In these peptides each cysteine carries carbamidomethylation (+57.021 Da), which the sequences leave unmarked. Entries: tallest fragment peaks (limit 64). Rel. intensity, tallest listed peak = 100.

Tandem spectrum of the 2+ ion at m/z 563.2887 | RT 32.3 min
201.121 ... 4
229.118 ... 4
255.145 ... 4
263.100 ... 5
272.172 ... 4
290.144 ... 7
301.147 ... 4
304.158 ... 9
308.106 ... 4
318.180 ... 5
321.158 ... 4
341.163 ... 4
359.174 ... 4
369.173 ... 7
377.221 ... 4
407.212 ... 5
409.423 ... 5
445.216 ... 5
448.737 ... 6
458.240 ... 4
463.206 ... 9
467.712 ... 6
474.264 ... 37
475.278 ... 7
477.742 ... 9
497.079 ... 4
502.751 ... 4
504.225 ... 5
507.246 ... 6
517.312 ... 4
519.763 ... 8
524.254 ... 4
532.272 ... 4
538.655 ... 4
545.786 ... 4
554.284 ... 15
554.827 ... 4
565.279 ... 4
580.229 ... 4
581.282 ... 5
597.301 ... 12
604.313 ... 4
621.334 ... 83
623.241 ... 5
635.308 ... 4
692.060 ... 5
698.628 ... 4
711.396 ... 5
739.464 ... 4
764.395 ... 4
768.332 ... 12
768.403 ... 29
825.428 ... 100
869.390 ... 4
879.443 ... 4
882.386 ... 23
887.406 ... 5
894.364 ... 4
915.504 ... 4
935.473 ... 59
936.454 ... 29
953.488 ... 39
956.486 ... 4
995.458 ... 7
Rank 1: ATQGFFAVER
How sure: 99%
Not ruled out: -
Mods: none | Chemical formula: C51H76N14O15 | Precursor error: +1.2 ppm | Backbone bonds with an ion: 6 of 9 | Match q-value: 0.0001 | Source protein: Chaperone protein DnaJ (dnaJ, P22305) | Organism: Caulobacter vibrioides | Order not shown by the fragments: A1-T2, A7-V8, E9-R10
Peak identities: 201.121 -> int. VE-CO, 229.118 -> int. VE, 301.147 -> b3, 304.158 -> y2, 318.180 -> int. FAV, 474.264 -> y4, 554.284 -> prec-H2O++, 604.313 -> y5-NH3, 621.334 -> y5, 768.403 -> y6, 825.428 -> y7, 935.473 -> y8-H2O, 936.454 -> y8-NH3, 953.488 -> y8

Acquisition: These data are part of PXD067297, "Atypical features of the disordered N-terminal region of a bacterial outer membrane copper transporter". The sample comes from Caulobacter vibrioides NA1000. Recorded for this sample: strain: NA1000; medium: PYE. The digesting enzyme was trypsin. The instrument was timsTOF Pro.